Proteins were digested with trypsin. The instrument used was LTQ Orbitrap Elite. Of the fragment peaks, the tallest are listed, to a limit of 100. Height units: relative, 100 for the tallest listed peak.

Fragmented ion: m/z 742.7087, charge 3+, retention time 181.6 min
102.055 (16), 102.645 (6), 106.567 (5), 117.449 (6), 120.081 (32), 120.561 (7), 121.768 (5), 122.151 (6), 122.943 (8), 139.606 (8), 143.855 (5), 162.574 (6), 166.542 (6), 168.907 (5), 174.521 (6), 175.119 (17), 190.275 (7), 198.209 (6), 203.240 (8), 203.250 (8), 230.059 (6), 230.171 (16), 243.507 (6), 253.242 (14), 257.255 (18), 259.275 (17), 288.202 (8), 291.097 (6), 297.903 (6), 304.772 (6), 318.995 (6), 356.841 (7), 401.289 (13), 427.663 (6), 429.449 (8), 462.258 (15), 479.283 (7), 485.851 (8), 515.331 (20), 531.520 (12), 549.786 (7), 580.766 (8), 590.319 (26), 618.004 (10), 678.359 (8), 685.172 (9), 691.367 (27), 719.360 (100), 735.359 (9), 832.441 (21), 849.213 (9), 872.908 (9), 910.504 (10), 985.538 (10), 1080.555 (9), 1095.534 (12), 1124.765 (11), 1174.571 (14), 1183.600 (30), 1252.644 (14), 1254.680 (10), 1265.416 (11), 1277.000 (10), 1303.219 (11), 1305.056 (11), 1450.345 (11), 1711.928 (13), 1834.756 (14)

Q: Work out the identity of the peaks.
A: 175.119: y1 +R | 288.202: y2 +L | 401.289: y3 +L | 515.331: y4 +N | 985.538: y8 | 462.258: b2 +(+229.16)-TM | 590.319: b3 +Q | 719.360: b4 +E | 832.441: b5 +I | 1183.600: y10-CH4SO | 691.367: a4 | 102.055: imm E | 120.081: imm F | 230.171: cleaved tag

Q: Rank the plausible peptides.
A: (+229.16)-TMQEIFDM(+15.99)ENNINLLR [0.99]

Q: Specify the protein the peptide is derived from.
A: Tektin (MGAL_10B037938, A0A8B6HQ37), residues 362 to 377.

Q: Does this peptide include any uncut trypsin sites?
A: No missed sites.